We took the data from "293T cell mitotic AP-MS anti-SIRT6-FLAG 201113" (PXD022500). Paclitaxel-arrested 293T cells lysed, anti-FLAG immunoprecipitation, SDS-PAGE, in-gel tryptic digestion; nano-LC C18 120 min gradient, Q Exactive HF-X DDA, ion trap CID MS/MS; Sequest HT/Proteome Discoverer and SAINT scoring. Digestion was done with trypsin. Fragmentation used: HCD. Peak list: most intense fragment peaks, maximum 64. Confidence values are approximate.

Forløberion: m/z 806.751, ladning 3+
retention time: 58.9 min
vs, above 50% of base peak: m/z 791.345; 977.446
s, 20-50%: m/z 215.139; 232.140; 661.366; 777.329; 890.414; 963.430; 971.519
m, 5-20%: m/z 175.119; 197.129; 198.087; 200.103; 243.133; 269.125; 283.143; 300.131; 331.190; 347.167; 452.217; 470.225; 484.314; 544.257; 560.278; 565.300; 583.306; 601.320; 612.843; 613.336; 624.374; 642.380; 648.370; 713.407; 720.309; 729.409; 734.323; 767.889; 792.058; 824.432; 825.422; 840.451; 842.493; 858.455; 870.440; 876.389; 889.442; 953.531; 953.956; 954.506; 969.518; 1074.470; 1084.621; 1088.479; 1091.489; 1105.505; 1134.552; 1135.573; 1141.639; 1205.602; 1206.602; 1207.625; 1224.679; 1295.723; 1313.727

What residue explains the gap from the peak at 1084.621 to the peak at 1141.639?
The two peaks differ by 57.018; this matches glycine (G), residue mass 57.021.

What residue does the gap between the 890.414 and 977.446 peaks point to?
Gap: 87.032 | Match: serine (S) | Residue mass: 87.032

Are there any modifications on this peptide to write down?
Yes. The peptide carries the following: propionamide on C18.

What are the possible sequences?
#1 ELSGTIKEILGTAQSVGC(+71.04)NVDGR (probable)

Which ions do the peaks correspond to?
175.119: y1, 200.103: int AQ, 215.139: a2, 232.140: y2, 243.133: b2, 347.167: y3, 470.225: b5-H2O, 484.314: int IKEI, 560.278: y5, 583.306: b6-H2O, 601.320: b6, 612.843: b12-H2O++, 613.336: b12-NH3++, 648.370: b13-H2O++, 729.409: b7, 734.323: y6, 791.345: y7, 840.451: b8-H2O, 858.455: b8, 890.414: y8, 953.531: b9-H2O, 954.506: b9-NH3, 977.446: y9, 1084.621: b10, 1088.479: y10-NH3, 1105.505: y10, 1141.639: b11, 1224.679: b12-H2O, 1295.723: b13-H2O, 1313.727: b13

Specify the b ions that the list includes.
b2, b6, b7, b8, b10, b11 and b13.

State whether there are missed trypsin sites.
Yes; the enzyme missed 1, after K7.

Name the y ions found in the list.
y1, y2, y3, y5, y6, y7, y8, y9 and y10.

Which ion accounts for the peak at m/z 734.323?
The annotation at m/z 734.323 is y6, which stands for the last 6 residues (CNVDGR), charge 1+.